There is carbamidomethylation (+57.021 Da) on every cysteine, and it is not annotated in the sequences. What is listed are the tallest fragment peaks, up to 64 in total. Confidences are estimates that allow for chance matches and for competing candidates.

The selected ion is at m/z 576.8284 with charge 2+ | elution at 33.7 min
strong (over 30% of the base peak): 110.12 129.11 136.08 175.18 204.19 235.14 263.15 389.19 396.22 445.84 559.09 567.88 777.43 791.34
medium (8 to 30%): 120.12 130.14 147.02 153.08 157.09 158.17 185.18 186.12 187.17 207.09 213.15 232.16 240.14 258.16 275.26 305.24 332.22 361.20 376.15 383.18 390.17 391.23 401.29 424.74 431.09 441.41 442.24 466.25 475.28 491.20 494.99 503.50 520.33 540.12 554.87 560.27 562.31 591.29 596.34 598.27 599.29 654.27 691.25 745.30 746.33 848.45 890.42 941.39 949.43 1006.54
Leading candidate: RILHAADATGK, probability 99%
Modifications: none; Formula: C49H85N17O15; Calculated monoisotopic mass: 1151.6411 Da; Explained intensity: 33%; Bond coverage: 9 of 10; Observed mass: 1151.642 Da; Order not fixed by the main ion series: R1-I2
Annotation:
110.12	H immonium
129.11	a1
147.02	y1
187.17	y2-NH3
204.19	y2
305.24	y3
376.15	y4
383.18	b3
389.19	b7²⁺
442.24	y9²⁺
491.20	y5
520.33	b4
562.31	y6
567.88	precursor-H2O²⁺
591.29	b5
777.43	b7
848.45	b8
949.43	b9
1006.54	b10

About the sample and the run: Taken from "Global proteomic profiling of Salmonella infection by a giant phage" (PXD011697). Species: Salmonella phage SPN3US. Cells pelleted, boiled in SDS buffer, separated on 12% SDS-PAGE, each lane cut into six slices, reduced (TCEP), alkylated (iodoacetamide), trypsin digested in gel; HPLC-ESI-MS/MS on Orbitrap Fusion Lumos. The protease used was trypsin. Instrument | Orbitrap Fusion Lumos. Expect fragment mass errors of up to 0.5 m/z.